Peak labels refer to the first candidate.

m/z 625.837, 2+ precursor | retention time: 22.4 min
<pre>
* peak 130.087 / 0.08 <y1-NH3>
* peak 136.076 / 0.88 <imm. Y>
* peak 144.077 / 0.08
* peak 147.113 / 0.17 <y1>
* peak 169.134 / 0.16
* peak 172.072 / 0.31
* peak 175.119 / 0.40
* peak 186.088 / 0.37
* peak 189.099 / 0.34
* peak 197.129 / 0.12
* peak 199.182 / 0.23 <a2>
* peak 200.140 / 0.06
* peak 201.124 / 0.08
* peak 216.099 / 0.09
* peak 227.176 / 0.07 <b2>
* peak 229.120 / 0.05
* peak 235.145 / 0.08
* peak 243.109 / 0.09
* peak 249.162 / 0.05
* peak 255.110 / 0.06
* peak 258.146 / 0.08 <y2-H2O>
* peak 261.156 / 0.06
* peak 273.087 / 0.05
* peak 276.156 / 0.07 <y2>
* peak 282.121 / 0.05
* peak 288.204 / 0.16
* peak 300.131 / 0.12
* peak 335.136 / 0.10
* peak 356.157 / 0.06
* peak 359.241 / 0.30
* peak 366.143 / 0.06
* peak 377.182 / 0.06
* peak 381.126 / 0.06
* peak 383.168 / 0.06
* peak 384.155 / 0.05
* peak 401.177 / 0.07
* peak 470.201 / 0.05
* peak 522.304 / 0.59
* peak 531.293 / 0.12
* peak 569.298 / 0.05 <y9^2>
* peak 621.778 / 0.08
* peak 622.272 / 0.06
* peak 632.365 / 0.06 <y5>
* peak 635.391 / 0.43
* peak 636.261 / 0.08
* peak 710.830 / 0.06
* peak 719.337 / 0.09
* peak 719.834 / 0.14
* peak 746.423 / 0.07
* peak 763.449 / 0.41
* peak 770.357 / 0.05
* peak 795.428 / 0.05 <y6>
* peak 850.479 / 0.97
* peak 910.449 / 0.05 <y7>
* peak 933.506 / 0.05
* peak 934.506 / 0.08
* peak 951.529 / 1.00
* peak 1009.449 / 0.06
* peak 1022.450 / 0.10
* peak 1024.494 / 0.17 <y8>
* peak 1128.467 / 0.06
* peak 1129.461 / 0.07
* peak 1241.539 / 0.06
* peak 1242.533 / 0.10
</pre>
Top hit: LLNDYIKDEK
ID confidence: 99%
Molecular formula: C56H91N13O19
Theoretical neutral mass: 1249.6554 Da
Bond coverage: 7 of 9

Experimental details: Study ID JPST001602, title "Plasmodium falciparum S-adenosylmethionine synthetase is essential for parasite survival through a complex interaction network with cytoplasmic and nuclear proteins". Enzymatic digestion was performed using trypsin. Fragmented by HCD.